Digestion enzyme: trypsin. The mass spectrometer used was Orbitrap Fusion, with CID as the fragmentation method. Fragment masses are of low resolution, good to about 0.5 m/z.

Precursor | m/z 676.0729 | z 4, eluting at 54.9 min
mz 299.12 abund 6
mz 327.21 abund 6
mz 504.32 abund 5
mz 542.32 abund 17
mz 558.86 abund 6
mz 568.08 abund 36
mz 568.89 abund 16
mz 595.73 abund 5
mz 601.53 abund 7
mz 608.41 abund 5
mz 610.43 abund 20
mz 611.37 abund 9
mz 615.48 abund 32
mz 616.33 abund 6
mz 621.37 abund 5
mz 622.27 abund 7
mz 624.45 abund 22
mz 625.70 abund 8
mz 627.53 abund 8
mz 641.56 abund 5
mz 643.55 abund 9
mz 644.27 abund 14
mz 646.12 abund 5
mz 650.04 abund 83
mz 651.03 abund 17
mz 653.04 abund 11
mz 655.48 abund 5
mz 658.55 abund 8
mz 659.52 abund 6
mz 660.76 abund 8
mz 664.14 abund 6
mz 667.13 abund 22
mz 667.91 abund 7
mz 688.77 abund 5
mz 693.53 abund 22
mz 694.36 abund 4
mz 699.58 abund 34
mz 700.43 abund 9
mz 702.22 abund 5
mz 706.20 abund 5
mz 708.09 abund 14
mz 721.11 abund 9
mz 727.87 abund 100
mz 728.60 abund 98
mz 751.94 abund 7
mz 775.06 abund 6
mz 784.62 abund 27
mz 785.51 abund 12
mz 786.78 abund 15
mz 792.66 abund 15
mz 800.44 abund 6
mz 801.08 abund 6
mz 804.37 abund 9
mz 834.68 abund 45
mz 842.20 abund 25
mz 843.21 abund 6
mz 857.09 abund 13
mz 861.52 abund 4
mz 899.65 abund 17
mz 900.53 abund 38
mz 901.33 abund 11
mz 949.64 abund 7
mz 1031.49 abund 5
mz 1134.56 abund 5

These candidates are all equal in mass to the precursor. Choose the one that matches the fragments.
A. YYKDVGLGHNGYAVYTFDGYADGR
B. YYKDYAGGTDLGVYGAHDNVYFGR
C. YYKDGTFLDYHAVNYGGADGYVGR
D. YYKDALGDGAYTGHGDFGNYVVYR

Choose B, YYKDYAGGTDLGVYGAHDNVYFGR. Matched b and y ions: 15 for A, 23 for B, 10 for C and 13 for D.

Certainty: 0.99
Peak assignments:
542.32 y4+
504.32 y8++
699.58 y12++
727.87 y13++
784.62 y14++
842.20 y15++
949.64 y18++
792.66 y22+++
327.21 b2+
804.37 b6+
861.52 b7+
1134.56 b10+
653.04 b12++
900.53 b8-H2O+
693.53 b13-H2O++
299.12 a2+
568.08 b10++ or y10++
624.45 b11++ or y5-NH3+
650.04 y11++ or b18+++